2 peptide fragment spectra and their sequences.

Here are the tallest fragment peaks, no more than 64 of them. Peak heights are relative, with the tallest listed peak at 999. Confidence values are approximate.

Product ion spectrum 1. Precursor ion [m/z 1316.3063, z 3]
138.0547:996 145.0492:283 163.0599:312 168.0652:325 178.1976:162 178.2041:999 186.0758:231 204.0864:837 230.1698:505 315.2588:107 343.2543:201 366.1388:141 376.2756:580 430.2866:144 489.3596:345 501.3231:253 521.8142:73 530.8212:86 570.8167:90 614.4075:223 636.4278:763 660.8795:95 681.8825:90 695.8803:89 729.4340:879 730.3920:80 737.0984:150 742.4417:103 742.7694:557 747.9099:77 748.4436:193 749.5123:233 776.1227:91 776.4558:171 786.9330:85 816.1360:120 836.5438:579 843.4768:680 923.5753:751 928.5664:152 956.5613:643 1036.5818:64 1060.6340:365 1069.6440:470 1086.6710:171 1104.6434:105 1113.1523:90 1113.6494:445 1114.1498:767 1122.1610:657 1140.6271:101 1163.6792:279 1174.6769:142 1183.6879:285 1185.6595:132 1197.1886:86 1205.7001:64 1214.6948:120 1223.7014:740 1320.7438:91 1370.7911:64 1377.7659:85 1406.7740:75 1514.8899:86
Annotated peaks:
138.0547,ox HexNAc fragment
168.0652,ox HexNAc-2H2O
186.0758,ox HexNAc-H2O
204.0864,ox HexNAc
230.1698,intact tag
315.2588,a1
343.2543,b1
366.1388,ox HexHexNAc
376.2756,y1
430.2866,b2
489.3596,y2
501.3231,b3
521.8142,y7-H2O^2
530.8212,y7^2
614.4075,b4
636.4278,y3
660.8795,b10^2
695.8803,b11-NH3^2
729.4340,b5
747.9099,b12^2
748.4436,Y0^3
749.5123,y4
816.1360,Y1^3
836.5438,y5
843.4768,b6
923.5753,y6
928.5664,a7
956.5613,b7
1060.6340,y7
1069.6440,b8
1122.1610,Y0^2
1174.6769,y8
1183.6879,b9
1223.7014,Y1^2
1320.7438,b10
1514.8899,y11
Interpretation: (tmt)-LSALDNLLN(HexNAc2Hex8)HSSIFLK(tmt) isolated at M+1
Match confidence: 0.90
Stretches of unproven order: none

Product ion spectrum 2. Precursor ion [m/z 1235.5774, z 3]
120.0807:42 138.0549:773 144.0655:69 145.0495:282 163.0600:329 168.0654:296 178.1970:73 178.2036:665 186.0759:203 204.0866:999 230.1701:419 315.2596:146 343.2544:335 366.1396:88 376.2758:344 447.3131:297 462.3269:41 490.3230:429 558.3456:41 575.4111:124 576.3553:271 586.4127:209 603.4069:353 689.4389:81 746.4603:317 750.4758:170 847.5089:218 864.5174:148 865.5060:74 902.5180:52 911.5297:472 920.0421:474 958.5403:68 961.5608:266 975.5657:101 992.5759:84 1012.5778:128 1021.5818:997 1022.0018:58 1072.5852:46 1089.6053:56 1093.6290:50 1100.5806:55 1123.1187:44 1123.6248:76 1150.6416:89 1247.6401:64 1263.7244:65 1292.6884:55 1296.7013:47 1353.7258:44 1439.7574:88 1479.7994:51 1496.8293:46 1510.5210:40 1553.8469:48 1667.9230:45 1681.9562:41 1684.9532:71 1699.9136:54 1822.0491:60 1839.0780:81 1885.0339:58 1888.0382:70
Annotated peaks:
120.0807,imm(F)
138.0549,ox HexNAc fragment
144.0655,ox HexNAc fragment
168.0654,ox HexNAc-2H2O
186.0759,ox HexNAc-H2O
204.0866,ox HexNAc
230.1701,intact tag
315.2596,a1
343.2544,b1
366.1396,ox HexHexNAc
376.2758,y1
447.3131,y2
462.3269,a2
490.3230,b2
558.3456,y3-H2O
575.4111,a3
576.3553,y3
603.4069,b3
689.4389,y4
746.4603,y5
750.4758,b4
847.5089,y6
864.5174,b5
920.0421,Y0^2
958.5403,y7-NH3
975.5657,y7
992.5759,b6
1021.5818,Y1^2
1072.5852,y8-NH3
1089.6053,y8
1093.6290,b7
1123.1187,Y2^2
1123.6248,Y2^2 13C
1150.6416,b8
1263.7244,b9
1479.7994,y11-NH3
1496.8293,y11
1839.0780,Y0
Interpretation: (tmt)-IFIFN(HexNAc2Hex9)QTGIEAK(tmt) isolated at M+1
Match confidence: 0.90
Stretches of unproven order: none

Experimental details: The biological material was derived from Mus musculus. Liver lysed in 8 M urea/TEAB, digested with LysC and trypsin, TMT 10-plex labelled, basic pH reverse-phase fractionation into 24 fractions, each run 2 h on Easy nLC 1200 with Orbitrap Fusion Lumos, HCD MS2. Sample details: run type: fraction series; material: liver; genotype: Hlcs floxed; time: 24 h fasted; tmt mix: eGFP-injected control and iCre-injected Hlcs liver knockout; fraction: 12. The sample was digested using trypsin. Instrument: Orbitrap Fusion Lumos, HCD.